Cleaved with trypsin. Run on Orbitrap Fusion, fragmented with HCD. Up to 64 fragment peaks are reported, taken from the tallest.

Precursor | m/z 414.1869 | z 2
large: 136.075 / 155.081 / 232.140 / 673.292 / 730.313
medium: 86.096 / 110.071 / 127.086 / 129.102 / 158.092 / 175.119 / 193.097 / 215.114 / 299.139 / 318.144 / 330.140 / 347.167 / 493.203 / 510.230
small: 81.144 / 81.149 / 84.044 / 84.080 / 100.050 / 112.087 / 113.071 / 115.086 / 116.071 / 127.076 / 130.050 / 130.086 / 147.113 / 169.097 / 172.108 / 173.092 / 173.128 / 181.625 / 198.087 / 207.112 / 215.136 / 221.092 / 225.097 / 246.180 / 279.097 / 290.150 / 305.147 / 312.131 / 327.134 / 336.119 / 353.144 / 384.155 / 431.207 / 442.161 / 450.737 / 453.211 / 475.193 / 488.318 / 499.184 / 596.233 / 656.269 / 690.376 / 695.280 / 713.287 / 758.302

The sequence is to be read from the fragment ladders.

Precursor record: m/z 414.1869 | charge 2+ | neutral mass 826.359 Da.

From the C-terminus, the y series, with water plus one proton (19.018) as its origin:
y1 175.119: +156.101 = R
y2 232.140: +57.021 = G
y3 347.167: +115.027 = D
y4 510.230: +163.063 = Y
y5 673.292: +163.062 = Y
y6 730.313: +57.021 = G
Going from the last y ion to the whole peptide (MH+): 97.05 = P

Reading the b ions from the N-terminus, with a proton (1.007) as the start:
b2 155.081: +154.074 = a mass that would fit G + P
b3 318.144: +163.063 = Y
b5 596.233: +278.089 = a mass that would fit D + Y, or F + M, or M + M(+15.99)
Spacing between the final b ion and MH+ minus water: 213.12 = a mass that would fit G + R, or N + V

The matching peptide is PGYYDGR; 826.361 Da is its calculated mass.

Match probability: 99%
What each peak is: immonium R-NH3 (112.09), a2 (127.09), immonium Y (136.08), b2 (155.08), y1-NH3 (158.09), y1 (175.12), internal GY-CO (193.10), y2-NH3 (215.11), internal GY (221.09), y2 (232.14), internal YD (279.10), a3 (290.15), internal YY-CO (299.14), b3 (318.14), internal YY (327.13), y3-NH3 (330.14), internal YDG (336.12), y3 (347.17), internal GYY (384.16), internal YYD (442.16), y4-NH3 (493.20), internal GYYD (499.18), y4 (510.23), b5 (596.23), y5-NH3 (656.27), y5 (673.29), y6-NH3 (713.29), y6 (730.31)